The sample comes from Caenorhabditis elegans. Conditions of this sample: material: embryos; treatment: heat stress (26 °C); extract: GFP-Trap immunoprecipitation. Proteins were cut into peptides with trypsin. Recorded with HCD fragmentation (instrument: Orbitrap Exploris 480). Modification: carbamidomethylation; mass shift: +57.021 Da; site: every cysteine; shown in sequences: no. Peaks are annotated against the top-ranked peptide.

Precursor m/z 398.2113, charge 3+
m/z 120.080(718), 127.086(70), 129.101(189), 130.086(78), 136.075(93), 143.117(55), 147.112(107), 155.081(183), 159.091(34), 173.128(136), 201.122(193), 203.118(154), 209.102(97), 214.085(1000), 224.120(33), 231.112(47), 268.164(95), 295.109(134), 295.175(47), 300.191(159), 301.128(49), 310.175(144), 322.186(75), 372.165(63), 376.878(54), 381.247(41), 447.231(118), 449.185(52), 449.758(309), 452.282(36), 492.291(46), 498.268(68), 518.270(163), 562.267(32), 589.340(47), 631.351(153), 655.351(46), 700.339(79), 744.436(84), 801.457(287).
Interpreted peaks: imm(F) = 120.080; int(PG-CO) = 127.086; y1-H2O = 129.101; y1-NH3 = 130.086; imm(Y) = 136.075; y1 = 147.112; int(PG) = 155.081; int(AH) = 209.102; y3²⁺ = 224.120; b2-CH4SO = 231.112; int(PGL) = 268.164; b2 = 295.109; int(HY) = 301.128; y2 = 310.175; int(LAH) = 322.186; int(AHY) = 372.165; prec-CH4SO³⁺ = 376.878; int(PGLL) = 381.247; y3 = 447.231; b4 = 449.185; y8²⁺ = 449.758; int(PGLLA) = 452.282; b5-CH4SO = 498.268; y4 = 518.270; b5 = 562.267; int(PGLLAH) = 589.340; y5 = 631.351; y6 = 744.436; y7 = 801.457
Best match: FM(+15.99)PGLLAHYK (prob. 0.99)
Modifications: oxidation on M2 | Calculated monoisotopic mass: 1191.6111 Da | Precursor error: +0.9 ppm | Explained intensity: 65% | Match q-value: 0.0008 | Observed mass: 1191.612 Da